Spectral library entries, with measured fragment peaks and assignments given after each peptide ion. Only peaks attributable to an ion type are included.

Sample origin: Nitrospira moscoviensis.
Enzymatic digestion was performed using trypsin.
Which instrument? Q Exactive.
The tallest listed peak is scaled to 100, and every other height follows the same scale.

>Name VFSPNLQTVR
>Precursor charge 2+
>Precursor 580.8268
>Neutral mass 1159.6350
peak,Ion m/z,Relative,Annotation
1,86.097,5,imm(L/I)
2,87.056,7,imm(N)
3,101.072,2,imm(Q)
4,120.081,100,imm(F)
5,157.097,11,int(SP-CO)
6,157.110,1,y(1)-H2O
7,158.092,2,y(1)-NH3
8,167.082,5,int(SP-H2O)
9,175.119,21,y(1)
10,184.109,5,int(PN-CO)
11,185.092,6,int(SP)
12,200.140,2,int(NL-CO)
13,201.124,1,int(TV)
14,207.113,6,int(FS-CO)
15,212.103,19,int(PN)
16,219.150,100,a(2)
17,228.134,2,int(NL)
18,235.108,12,int(FS)
19,242.150,1,int(LQ)
20,247.145,52,b(2)
21,257.162,1,y(2)-NH3
22,274.187,5,y(2)
23,281.125,12,int(SPN-H2O)
24,299.135,4,int(SPN)
25,316.167,1,b(3)-H2O
26,325.187,7,int(PNL)
27,334.176,8,b(3)
28,358.209,1,y(3)-NH3
29,375.236,15,y(3)
30,405.728,7,y(7)-NH3++
31,412.218,3,int(SPNL)
32,414.241,25,y(7)++
33,448.751,4,y(8)-H2O++
34,449.247,3,y(8)-NH3++
35,453.246,3,int(PNLQ)
36,457.757,3,y(8)++
37,485.286,1,y(4)-H2O
38,486.269,3,y(4)-NH3
39,503.295,22,y(4)
40,522.283,2,y(9)-H2O++
41,616.379,27,y(5)
42,713.397,5,y(6)-NH3
43,730.421,23,y(6)
44,809.466,1,y(7)-H2O
45,810.448,3,y(7)-NH3
46,827.475,58,y(7)
47,896.490,2,y(8)-H2O
48,897.486,4,y(8)-NH3
49,914.507,60,y(8)
50,1061.577,8,y(9)
ID confidence: 0.99

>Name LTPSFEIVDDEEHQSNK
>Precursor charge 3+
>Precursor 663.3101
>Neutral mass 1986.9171
peak,Ion m/z,Relative,Annotation
1,147.112,35,y(1)
2,187.143,100,a(2)
3,197.129,7,b(2)-H2O
4,215.138,83,b(2)
5,261.153,13,y(2)
6,307.156,7,y(5)++
7,314.150,34,int(PSF-H2O)
8,328.186,19,int(IVD)
9,332.159,20,int(PSF)
10,346.138,12,int(SFE-H2O)
11,348.185,33,y(3)
12,364.148,67,int(SFE)
13,390.201,26,int(FEI)
14,433.207,31,int(TPSF)
15,458.237,10,y(4)-H2O
16,459.220,27,y(4)-NH3
17,461.202,91,int(PSFE)
18,476.243,20,y(4)
19,493.711,13,y(8)++
20,546.293,14,b(5)
21,551.222,13,y(9)++
22,591.935,13,y(15)+++
23,600.760,28,y(10)++
24,613.303,47,y(5)
25,657.303,22,y(11)++
26,712.817,9,y(12)-H2O++
27,713.313,12,y(12)-NH3++
28,742.342,24,y(6)
29,795.354,11,y(13)++
30,871.387,24,y(7)
31,887.396,10,y(15)++
32,986.412,35,y(8)
33,1083.427,10,y(9)-H2O
34,1084.410,11,y(9)-NH3
35,1101.439,74,y(9)
36,1182.487,11,y(10)-H2O
37,1183.483,16,y(10)-NH3
38,1200.507,88,y(10)
39,1313.582,25,y(11)
40,1442.614,15,y(12)
ID confidence: 0.99

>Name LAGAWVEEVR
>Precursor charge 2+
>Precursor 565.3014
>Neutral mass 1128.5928
peak,Ion m/z,Relative,Annotation
1,84.045,5,imm(E-H2O)
2,86.097,100,imm(L/I)
3,101.071,4,int(AG-CO)
4,102.055,6,imm(E)
5,112.088,2,imm(R-NH3)
6,129.066,4,int(AG)
7,157.133,21,a(2)
8,158.092,4,y(1)-NH3
9,159.091,9,imm(W)
10,175.118,23,y(1)
11,185.127,15,b(2)
12,200.102,2,int(AGA)
13,201.122,3,int(VE-CO)
14,211.107,2,int(VE-H2O)
15,229.118,2,int(VE)
16,241.083,1,int(EE-H2O)
17,242.149,15,b(3)
18,259.091,3,int(EE)
19,274.185,11,y(2)
20,285.190,5,a(4)
21,286.152,2,int(WV)
22,313.186,2,b(4)
23,315.143,4,int(GAW)
24,400.701,2,y(6)-NH3++
25,403.228,4,y(3)
26,532.269,6,y(4)
27,613.333,3,y(5)-H2O
28,631.338,12,y(5)
29,800.387,2,y(6)-NH3
30,817.418,13,y(6)
31,888.449,3,y(7)
32,945.472,16,y(8)
33,1016.507,5,y(9)
ID confidence: 0.99

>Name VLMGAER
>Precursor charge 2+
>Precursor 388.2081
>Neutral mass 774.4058
peak,Ion m/z,Relative,Annotation
1,72.081,100,imm(V)
2,84.045,6,imm(E-H2O)
3,86.097,89,imm(L/I)
4,101.071,7,int(GA-CO)
5,102.055,2,imm(E)
6,104.053,19,imm(M)
7,112.087,7,imm(R-NH3)
8,129.066,4,int(GA)
9,157.108,3,y(1)-H2O
10,158.092,11,y(1)-NH3
11,173.092,8,int(AE-CO)
12,175.118,69,y(1)
13,185.164,83,a(2)
14,189.069,3,int(MG)
15,201.086,2,int(AE)
16,213.159,26,b(2)
17,258.107,2,int(GAE)
18,260.106,5,int(MGA)
19,287.134,4,y(2)-NH3
20,304.161,2,y(2)
21,375.197,2,y(3)
22,415.192,5,y(4)-NH3
23,432.218,30,y(4)
24,546.232,4,y(5)-NH3
25,563.258,49,y(5)
26,676.336,5,y(6)
ID confidence: 0.99

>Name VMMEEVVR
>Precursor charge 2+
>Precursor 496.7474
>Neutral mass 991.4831
peak,Ion m/z,Relative,Annotation
1,72.081,100,imm(V)
2,84.045,10,imm(E-H2O)
3,102.055,24,imm(E)
4,104.053,39,imm(M)
5,112.086,6,imm(R-NH3)
6,158.091,8,y(1)-NH3
7,175.118,69,y(1)
8,203.120,56,a(2)
9,231.115,19,b(2)
10,257.161,8,y(2)-NH3
11,373.251,10,y(3)
12,390.129,7,int(MEE)
13,488.237,7,parent-NH3++
14,502.299,13,y(4)
15,631.332,18,y(5)
16,762.377,49,y(6)
17,893.417,12,y(7)
ID confidence: 0.99